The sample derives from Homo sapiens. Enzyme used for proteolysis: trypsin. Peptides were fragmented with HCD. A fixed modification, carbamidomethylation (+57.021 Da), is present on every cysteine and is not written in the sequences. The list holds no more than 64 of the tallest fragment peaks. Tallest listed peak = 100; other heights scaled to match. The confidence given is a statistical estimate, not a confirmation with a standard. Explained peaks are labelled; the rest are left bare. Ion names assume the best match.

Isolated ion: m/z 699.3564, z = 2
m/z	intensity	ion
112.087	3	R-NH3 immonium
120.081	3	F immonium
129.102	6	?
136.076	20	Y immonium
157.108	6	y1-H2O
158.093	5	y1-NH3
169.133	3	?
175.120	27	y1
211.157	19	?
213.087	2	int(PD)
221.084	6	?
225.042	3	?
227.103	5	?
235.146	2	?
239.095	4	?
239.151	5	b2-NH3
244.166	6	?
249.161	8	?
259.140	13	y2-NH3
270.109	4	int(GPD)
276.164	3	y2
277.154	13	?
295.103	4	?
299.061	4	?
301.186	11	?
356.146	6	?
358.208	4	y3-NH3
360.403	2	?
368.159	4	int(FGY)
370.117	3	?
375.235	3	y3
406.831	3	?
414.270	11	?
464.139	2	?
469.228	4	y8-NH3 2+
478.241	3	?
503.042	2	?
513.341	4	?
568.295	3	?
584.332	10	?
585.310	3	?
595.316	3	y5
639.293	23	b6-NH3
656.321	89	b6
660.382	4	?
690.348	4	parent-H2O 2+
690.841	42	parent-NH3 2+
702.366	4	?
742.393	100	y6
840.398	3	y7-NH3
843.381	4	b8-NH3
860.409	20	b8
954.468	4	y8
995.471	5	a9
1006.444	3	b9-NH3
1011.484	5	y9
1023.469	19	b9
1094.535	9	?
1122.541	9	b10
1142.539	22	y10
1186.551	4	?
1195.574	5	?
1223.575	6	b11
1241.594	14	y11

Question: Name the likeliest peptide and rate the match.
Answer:
  RVMGPDFGYVTR 99%